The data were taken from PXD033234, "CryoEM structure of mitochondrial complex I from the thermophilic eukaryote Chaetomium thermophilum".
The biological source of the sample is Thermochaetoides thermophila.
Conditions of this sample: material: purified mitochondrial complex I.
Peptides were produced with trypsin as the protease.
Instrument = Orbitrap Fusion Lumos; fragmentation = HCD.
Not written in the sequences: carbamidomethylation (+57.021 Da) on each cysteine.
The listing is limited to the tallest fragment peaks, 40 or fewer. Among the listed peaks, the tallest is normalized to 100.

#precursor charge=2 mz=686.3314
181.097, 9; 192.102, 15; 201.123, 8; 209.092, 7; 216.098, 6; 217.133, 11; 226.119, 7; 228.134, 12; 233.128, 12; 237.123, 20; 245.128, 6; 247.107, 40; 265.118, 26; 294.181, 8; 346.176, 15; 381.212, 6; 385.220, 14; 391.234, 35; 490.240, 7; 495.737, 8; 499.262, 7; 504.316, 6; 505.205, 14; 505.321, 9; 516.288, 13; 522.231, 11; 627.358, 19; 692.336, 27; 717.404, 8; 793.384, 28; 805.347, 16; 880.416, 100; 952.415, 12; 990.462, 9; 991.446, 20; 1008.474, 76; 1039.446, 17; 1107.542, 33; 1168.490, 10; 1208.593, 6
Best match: YTVQSTGIW[Dioxidation]ER
Conf.: good
Mods: dioxidation on W9 | Elemental formula: C60H90N16O21 | Error: +1.2 ppm | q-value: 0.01 | Protein match: NADH-ubiquinone oxidoreductase-like protein (CTHT_0063510, G0SEF0) | Precursor neutral mass: 1370.648 Da | Order not shown by the fragments: G7-I8, W9-R11
Annotated peaks: int TV 201.12, int QS 216.10, int VQ 228.13, a2 237.12, b2-H2O 247.11, b2 265.12, b3-H2O 346.18, y8-H2O 2+ 495.74, y3-NH3 505.21, y3 522.23, y5 692.34, y6 793.38, y7 880.42, y8-H2O 990.46, y8-NH3 991.45, y8 1008.47, y9 1107.54, y10 1208.59